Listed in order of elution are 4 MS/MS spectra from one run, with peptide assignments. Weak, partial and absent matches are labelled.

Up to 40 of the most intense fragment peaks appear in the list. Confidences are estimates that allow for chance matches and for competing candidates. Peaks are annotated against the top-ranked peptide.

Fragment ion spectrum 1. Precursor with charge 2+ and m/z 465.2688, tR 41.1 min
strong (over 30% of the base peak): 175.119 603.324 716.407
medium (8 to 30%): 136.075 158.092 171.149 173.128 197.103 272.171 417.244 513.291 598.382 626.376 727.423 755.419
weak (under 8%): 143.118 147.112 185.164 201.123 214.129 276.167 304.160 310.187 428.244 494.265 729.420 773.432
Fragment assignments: y1-NH3 158.092 | y1 175.119 | y2 304.160 | y3 417.244 | b4 513.291 | a5 598.382 | b5 626.376 | a6 727.423 | b6 755.419 | y6 773.432
Hits:
1. RREALER (weak)
2. Q[Deamidated]RRALER (very weak)
Different peptides fit this precursor.

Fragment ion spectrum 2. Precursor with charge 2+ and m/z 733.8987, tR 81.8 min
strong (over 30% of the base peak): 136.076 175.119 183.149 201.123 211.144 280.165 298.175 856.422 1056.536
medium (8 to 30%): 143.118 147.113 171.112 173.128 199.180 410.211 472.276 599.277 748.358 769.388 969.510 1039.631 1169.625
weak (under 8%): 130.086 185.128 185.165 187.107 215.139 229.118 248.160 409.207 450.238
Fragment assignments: y1-NH3 130.086 | y1 147.113 | a2 173.128 | PL-CO internal 183.149 | b2 201.123 | PL internal 211.144 | y2 248.160 | b3-H2O 280.165 | b3 298.175 | y4 450.238 | y7 769.388 | y8 856.422 | y9 969.510 | y10 1056.536 | y11 1169.625
Hits:
1. LSPLSISTAFAMTK (very strong)
Backbone bonds with an ion: 9 of 13
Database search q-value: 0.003

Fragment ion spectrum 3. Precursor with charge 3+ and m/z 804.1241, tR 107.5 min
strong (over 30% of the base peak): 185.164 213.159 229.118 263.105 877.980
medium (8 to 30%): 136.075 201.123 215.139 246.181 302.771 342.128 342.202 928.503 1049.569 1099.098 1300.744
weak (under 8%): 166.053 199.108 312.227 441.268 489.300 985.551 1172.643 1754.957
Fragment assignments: a2 185.164 | b2 213.159 | VIV internal 312.227 | y20(2+) 1099.098
Hits:
1. IVIVTAGARQ[Deamidated]QEGETRLALVQR with an M+1 precursor (very weak)
2. IVIVTAGARQQ[Deamidated]EGETRLALVQR with an M+1 precursor (very weak)
3. IVIVTAGARQQEGETRLALVQ[Deamidated]R with an M+1 precursor (very weak)

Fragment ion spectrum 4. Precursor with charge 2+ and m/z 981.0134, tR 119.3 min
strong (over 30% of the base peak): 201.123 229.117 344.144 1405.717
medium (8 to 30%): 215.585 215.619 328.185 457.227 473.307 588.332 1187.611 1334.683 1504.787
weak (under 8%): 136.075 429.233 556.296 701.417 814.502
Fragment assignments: a2 201.123 | b2 229.117 | VDI internal 328.185 | b3 344.144 | a4 429.233 | b4 457.227 | b5 556.296 | y11 1334.683 | y12 1405.717 | y13 1504.787
Hits:
1. EVDIVAKM[Oxidation]VEKQ[Deamidated]NIEAK (weak)
2. EVDIVAKM[Oxidation]VEKQN[Deamidated]IEAK (very weak)
Localization is not certain.

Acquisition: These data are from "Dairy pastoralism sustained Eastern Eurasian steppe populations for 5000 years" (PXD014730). Sampled organism(s): Homo sapiens. The sample: material: dental calculus; extract: demineralized, SP3 protein extraction. Peptides were generated by digestion with trypsin. Measurements were performed with Q Exactive as the instrument.